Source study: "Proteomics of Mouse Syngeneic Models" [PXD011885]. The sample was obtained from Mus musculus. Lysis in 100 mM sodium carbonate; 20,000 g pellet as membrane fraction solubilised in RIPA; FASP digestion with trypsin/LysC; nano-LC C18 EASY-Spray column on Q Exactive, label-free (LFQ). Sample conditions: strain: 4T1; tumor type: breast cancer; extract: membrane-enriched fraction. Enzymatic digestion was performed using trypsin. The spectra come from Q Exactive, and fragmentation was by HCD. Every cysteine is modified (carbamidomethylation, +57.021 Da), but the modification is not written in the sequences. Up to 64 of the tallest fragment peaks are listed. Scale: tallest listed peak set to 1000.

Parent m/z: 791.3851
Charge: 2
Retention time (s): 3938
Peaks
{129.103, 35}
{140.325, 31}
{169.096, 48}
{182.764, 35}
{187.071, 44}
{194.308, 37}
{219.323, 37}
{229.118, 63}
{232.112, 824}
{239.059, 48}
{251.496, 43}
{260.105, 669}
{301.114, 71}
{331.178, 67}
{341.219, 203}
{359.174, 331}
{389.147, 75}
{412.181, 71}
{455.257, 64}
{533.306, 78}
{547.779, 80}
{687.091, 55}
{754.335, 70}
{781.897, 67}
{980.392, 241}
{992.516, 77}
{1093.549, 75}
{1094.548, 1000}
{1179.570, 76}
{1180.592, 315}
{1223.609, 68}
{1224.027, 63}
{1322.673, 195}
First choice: CVVEPAAGDLDNPPK
Reliability: 0.90
Elemental formula: C67H108N18O24S; Intensity explained: 71%; Neutral mass: 1580.756 Da
Peak labels:
129.10: y1-H2O
169.10: int(PA)
229.12: int(VE)
232.11: a2
260.11: b2
331.18: a3
341.22: y3
359.17: b3
412.18: int(PAAGD)
455.26: y4
547.78: y11 2+
1094.55: y11
1223.61: y12
1322.67: y13